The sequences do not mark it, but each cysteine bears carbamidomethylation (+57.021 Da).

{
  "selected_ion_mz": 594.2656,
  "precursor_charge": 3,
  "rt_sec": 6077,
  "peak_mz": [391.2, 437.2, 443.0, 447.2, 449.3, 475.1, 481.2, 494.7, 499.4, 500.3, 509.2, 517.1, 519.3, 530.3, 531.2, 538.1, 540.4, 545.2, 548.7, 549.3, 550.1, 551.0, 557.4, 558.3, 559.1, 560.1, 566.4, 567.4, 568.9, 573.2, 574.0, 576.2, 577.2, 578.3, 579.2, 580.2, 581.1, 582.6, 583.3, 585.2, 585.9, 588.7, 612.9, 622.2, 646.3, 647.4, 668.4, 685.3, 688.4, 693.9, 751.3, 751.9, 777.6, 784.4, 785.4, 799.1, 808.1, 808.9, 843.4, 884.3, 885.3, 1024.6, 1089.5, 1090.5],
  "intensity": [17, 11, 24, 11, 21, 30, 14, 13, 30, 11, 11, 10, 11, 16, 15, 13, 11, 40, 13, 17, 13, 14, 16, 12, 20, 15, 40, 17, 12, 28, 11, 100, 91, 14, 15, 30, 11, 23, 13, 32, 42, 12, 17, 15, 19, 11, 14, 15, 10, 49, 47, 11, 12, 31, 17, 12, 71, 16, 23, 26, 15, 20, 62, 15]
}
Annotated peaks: y4 (475.1), y5 (622.2), y7 (884.3), y7^2 (443.0), y8^2 (499.4), y9^2 (548.7), y10^2 (612.9), y13^2 (777.6), b5 (557.4), b6 (685.3), b7 (784.4), b8^2 (449.3), b10^2 (580.2), b14^2 (808.1), b7 13C (785.4), y7 13C (885.3)
Likeliest peptide: LNEAEQVLDM[Oxidation]FGDHF [0.99]
Modified residues: oxidation on M10 | Calculated mass: 1779.7774 Da | Bonds covered: 8 of 14 | Protein: GMP synthase [glutamine-hydrolyzing] (guaA, P64295) | Protein positions: 267-281 | Cleavage: one end was not made by the enzyme | Order not fixed by the main ion series: L1-N2, E3-E5, D9-M10, G12-H14

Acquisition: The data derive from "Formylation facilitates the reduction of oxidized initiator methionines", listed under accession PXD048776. In terms of species, the sample is from Escherichia coli. Sample details: method: C18 nanoLC, Orbitrap Fusion Lumos, positive mode, DDA CID. Proteolysis was carried out with trypsin. The technique used to fragment the peptides was CID. Fragment m/z values are accurate only to about 0.5.